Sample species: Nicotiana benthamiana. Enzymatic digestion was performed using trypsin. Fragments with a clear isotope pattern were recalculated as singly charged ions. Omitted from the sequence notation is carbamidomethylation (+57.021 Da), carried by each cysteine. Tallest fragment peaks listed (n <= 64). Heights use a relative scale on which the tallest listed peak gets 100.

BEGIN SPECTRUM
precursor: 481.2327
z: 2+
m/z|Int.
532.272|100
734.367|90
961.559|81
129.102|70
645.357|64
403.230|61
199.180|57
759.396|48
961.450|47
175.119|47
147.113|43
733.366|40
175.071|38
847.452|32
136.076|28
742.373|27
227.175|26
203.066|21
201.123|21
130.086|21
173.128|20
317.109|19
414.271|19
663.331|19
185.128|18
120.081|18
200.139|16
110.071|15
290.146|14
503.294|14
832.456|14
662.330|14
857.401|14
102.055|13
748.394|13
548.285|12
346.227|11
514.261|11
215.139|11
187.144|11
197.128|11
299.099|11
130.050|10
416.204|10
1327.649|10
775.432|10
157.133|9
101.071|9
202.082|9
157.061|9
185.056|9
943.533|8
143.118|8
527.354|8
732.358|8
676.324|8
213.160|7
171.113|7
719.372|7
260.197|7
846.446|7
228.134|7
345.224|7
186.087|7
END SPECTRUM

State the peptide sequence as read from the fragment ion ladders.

Since the precursor at m/z 481.2327 has charge 2+, its neutral mass is 960.451 Da.

y series, C-terminal residue first, counted from water plus a proton (19.018):
y1 175.119: +156.101 = R
y2 290.146: +115.027 = D
y3 403.230: +113.084 = L/I
y4 532.272: +129.042 = E
y5 645.357: +113.085 = L/I
y6 759.396: +114.039 = N
Between the last y ion and the whole peptide (MH+): 202.06 = a gap (could be A + M, or D + S, in either order)

The b series goes from the N-terminus, and its starting value is a proton (1.007):
b2 203.066: +202.059 = a gap (could be A + M, or D + S, in either order)
b3 317.109: +114.043 = N

Sequence with mass gaps: {202.059}NLELDR. L stands for leucine or isoleucine, which have the same mass.

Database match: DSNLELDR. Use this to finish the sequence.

The gap of 202.059 is DS, calculated 202.059.
Peptide mass: 960.451 Da (calculated).

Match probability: 99%
Ion assignments:
532.272,y4+
645.357,y5+
403.230,y3+
759.396,y6+
175.119,y1+
175.071,a2+
742.373,y6-NH3+
203.066,b2+
317.109,b3+
290.146,y2+
102.055,Imm-E
514.261,y4-H2O+
299.099,b3-H2O+
185.056,b2-H2O+